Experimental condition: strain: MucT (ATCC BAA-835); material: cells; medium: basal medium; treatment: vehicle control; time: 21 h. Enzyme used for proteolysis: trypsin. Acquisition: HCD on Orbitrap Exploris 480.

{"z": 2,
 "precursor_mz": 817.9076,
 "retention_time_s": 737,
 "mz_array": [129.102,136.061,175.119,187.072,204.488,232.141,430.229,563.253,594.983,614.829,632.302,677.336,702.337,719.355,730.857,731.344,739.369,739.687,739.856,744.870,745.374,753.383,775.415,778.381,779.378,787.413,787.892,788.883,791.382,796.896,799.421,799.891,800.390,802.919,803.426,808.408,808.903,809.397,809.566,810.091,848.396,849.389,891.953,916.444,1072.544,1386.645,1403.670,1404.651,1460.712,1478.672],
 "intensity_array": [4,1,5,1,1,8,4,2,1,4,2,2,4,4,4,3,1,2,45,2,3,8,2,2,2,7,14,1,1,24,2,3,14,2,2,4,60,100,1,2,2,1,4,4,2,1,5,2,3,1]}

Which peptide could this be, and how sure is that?
EYNRREPVVMEGR, very high

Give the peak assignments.
y(1) (175.12); y(2) (232.14); y(7) (787.41); y(8) (916.44); y(9) (1072.54); y(10) 2+ (614.83); y(12) 2+ (753.38); b(4) (563.25); b(5) (719.36); b(6) (848.40); b(11) (1403.67); b(11) 2+ (702.34); b(12) (1460.71); b(12) 2+ (730.86); y(12)-NH3 2+ (744.87); b(11)-NH3 (1386.65); prec-H2O 2+ (808.90); prec-NH3 2+ (809.40); internal EG (187.07); y(12)-NH3 2+ isotope (745.37)

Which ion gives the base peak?
The peak at m/z 809.397 is prec-NH3 2+: the whole peptide after loss of ammonia.

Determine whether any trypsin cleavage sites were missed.
The peptide has 2, after R4 and R5.

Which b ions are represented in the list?
b4, b5, b6, b11 and b12.